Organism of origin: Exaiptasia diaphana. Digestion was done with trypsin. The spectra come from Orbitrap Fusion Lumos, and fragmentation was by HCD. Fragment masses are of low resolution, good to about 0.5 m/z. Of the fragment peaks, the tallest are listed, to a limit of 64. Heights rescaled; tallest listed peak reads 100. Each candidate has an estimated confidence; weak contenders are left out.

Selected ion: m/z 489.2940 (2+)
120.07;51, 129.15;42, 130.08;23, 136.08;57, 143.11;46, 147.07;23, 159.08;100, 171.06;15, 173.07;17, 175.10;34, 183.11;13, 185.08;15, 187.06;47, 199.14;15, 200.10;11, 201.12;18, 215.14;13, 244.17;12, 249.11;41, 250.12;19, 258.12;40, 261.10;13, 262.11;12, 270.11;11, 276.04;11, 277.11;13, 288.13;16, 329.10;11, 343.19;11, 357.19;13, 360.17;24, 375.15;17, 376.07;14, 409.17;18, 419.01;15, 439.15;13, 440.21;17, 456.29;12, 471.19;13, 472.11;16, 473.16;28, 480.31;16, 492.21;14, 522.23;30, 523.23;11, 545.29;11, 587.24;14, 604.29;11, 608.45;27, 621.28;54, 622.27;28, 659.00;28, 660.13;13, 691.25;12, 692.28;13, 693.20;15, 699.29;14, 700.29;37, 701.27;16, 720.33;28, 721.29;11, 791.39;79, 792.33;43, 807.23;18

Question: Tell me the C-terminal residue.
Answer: Arginine, R.

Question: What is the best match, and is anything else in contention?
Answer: SVAVVLFSR - 0.99

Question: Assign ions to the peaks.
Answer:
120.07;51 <immonium F>, 129.15;42 <?>, 130.08;23 <?>, 136.08;57 <?>, 143.11;46 <?>, 147.07;23 <?>, 159.08;100 <a2>, 171.06;15 <?>, 173.07;17 <?>, 175.10;34 <y1>, 183.11;13 <?>, 185.08;15 <?>, 187.06;47 <b2>, 199.14;15 <?>, 200.10;11 <?>, 201.12;18 <?>, 215.14;13 <?>, 244.17;12 <?>, 249.11;41 <?>, 250.12;19 <?>, 258.12;40 <b3>, 261.10;13 <?>, 262.11;12 <y2>, 270.11;11 <?>, 276.04;11 <?>, 277.11;13 <?>, 288.13;16 <?>, 329.10;11 <?>, 343.19;11 <?>, 357.19;13 <b4>, 360.17;24 <?>, 375.15;17 <?>, 376.07;14 <?>, 409.17;18 <y3>, 419.01;15 <?>, 439.15;13 <?>, 440.21;17 <?>, 456.29;12 <b5>, 471.19;13 <?>, 472.11;16 <?>, 473.16;28 <?>, 480.31;16 <parent-18^2>, 492.21;14 <?>, 522.23;30 <y4>, 523.23;11 <y4+i>, 545.29;11 <?>, 587.24;14 <?>, 604.29;11 <y5-17>, 608.45;27 <?>, 621.28;54 <y5>, 622.27;28 <y5+i>, 659.00;28 <?>, 660.13;13 <?>, 691.25;12 <?>, 692.28;13 <?>, 693.20;15 <?>, 699.29;14 <?>, 700.29;37 <?>, 701.27;16 <?>, 720.33;28 <y6>, 721.29;11 <y6+i>, 791.39;79 <y7>, 792.33;43 <y7+i>, 807.23;18 <?>

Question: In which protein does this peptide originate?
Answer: Alpha-galactosidase (A0A913XI53), residues 341 to 349.

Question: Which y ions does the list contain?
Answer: y1, y2, y3, y4, y5, y6 and y7.

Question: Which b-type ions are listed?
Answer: b2, b3, b4 and b5.

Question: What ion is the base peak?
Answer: The m/z 159.08 peak is a2, meaning the first 2 residues (SV), charge 1+, minus CO.